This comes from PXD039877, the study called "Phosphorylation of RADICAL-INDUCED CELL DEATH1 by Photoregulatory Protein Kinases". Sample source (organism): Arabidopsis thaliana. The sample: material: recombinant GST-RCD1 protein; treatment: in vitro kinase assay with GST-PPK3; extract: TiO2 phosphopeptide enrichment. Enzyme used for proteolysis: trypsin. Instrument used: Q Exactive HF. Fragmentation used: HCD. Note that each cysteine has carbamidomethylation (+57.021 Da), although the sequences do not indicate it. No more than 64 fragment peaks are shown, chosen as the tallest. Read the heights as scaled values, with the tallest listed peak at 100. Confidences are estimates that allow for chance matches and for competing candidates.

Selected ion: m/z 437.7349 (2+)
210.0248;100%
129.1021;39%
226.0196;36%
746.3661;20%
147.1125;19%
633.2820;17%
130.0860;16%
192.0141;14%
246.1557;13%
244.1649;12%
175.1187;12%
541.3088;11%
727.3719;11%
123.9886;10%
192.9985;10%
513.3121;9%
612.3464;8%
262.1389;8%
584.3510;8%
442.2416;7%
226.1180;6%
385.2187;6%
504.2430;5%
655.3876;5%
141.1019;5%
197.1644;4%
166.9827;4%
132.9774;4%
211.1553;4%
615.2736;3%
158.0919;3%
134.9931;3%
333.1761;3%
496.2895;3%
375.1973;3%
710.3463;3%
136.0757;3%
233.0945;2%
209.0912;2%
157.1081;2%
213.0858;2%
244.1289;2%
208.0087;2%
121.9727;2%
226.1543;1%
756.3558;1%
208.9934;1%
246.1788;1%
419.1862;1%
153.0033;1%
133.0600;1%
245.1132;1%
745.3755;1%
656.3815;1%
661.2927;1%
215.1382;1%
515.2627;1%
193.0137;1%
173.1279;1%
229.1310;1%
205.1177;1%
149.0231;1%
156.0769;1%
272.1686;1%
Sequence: KLEEEAR (confident, 99%)
Modifications: none; Mass error: -0.4 ppm; Share of listed intensity explained: 17%; Bond coverage: 6 of 6; Precursor neutral mass: 873.455 Da
Fragment matches: y1-H2O at 157.1081; y1-NH3 at 158.0919; y1 at 175.1187; y2-NH3 at 229.1310; y2 at 246.1557; y3 at 375.1973; y4 at 504.2430; y5-H2O at 615.2736; y5 at 633.2820; y6 at 746.3661